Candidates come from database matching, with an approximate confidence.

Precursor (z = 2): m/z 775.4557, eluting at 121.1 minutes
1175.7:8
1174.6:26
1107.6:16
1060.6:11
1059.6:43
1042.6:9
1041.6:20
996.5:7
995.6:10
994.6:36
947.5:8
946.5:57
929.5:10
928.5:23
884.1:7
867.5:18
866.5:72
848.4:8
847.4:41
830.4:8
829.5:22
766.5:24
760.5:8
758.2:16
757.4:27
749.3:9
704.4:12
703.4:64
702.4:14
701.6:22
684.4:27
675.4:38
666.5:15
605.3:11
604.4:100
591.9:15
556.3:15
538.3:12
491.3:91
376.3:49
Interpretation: TVLELQYVLDK[TMT6plex]
Conf.: 0.99
Modified residues: a TMT 6/10/11-plex tag on K11; Chemical formula: C69[13C]4H121N14[15N]O21; Theoretical neutral mass: 1548.8966 Da; Precursor error: +0.2 ppm; Explained intensity: 84%; Backbone bonds with an ion: 8 of 10; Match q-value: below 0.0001; Organism: Homo sapiens; Residues the ladder does not order: T1-V2, L3-E4
Ion assignments: 376.3 is y1 | 491.3 is y2 | 538.3 is b5-H2O | 556.3 is b5 | 604.4 is y3 | 605.3 is y3 iso1 | 666.5 is b6-H2O or y9-H2O++ | 675.4 is y9++ | 684.4 is b6 | 703.4 is y4 | 704.4 is y4 iso1 | 766.5 is parent-H2O++ | 829.5 is b7-H2O | 847.4 is b7 | 866.5 is y5 | 867.5 is y5 iso1 | 928.5 is b8-H2O | 946.5 is b8 | 947.5 is b8 iso1 | 994.6 is y6 | 995.6 is y6 iso1 | 1041.6 is b9-H2O | 1059.6 is b9 | 1060.6 is b9 iso1 | 1107.6 is y7 | 1174.6 is b10 | 1175.7 is b10 iso1

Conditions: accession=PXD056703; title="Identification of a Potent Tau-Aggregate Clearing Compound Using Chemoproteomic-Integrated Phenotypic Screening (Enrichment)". Derived from Homo sapiens. Sample conditions: strain: SH-SY5Y; material: cell lysate; extract: streptavidin enrichment of probe-labelled proteins. The enzyme used for digestion was trypsin. Fragment spectra were generated by CID and measured on Orbitrap Fusion Lumos. Fragment tolerance: 0.5 m/z.